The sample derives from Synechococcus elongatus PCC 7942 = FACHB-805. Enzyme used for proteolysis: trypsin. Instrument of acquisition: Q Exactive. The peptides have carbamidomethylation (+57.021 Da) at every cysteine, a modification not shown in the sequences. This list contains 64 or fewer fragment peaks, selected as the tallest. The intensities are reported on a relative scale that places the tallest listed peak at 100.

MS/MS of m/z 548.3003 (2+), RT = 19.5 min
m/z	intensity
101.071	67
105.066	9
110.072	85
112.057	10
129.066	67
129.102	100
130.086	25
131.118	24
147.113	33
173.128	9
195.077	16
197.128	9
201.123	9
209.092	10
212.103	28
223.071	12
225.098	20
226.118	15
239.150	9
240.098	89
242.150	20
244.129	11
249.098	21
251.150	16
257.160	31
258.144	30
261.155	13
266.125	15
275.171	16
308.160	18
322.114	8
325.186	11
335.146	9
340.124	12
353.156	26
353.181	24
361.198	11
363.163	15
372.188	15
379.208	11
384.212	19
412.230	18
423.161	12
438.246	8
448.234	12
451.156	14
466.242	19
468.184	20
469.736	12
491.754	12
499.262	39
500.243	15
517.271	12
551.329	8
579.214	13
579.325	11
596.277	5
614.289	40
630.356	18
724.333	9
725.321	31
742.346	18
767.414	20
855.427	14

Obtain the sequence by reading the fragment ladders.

The precursor sits at m/z 548.3003 with charge 2+, so the neutral mass is 1094.586 Da.

Reading from the C-terminal end, the y series starts at water plus a proton (19.018):
y1 147.113: +128.095 = K
y2 261.155: +114.042 = N
y4 517.271: +256.116 = tentatively Q + Q
y5 630.356: +113.085 = L/I
y6 767.414: +137.058 = H
Whole peptide (MH+) minus the last y ion: 328.18 = a stretch that the mass alone does not identify

Reading from the N-terminal end, the b series starts at a proton (1.007):
b2 201.123: +200.116 = tentatively L/I + S, or T + V, order unknown
b4 466.242: +265.119 = tentatively H + Q, order unknown
b5 579.325: +113.083 = L/I

Between the cleavages of b 201.123 and y 767.414, by the precursor mass: 128.06 = Q

These singly charged ions give only part of the sequence: <200.116>QHL<256.116>NK. Each L may be isoleucine.

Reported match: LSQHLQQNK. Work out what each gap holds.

- LS: calculated 200.116, observed 200.116
- QQ: calculated 256.117, observed 256.116
Total: 1094.583 Da calculated, 1094.586 Da from the precursor.

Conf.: 99%
Identified fragments: immonium Q at 101.07, immonium H at 110.07, y1-H2O at 129.10, y1-NH3 at 130.09, y1 at 147.11, a2 at 173.13, b2 at 201.12, y2-NH3 at 244.13, y2 at 261.16, int. SQH-H2O at 335.15, int. SQH at 353.16, y3-NH3 at 372.19, int. QHL at 379.21, y6++ at 384.21, a4 at 438.25, b4 at 466.24, y8++ at 491.75, y4-H2O at 499.26, y4-NH3 at 500.24, y4 at 517.27, a5 at 551.33, b5 at 579.33, y5 at 630.36, y6 at 767.41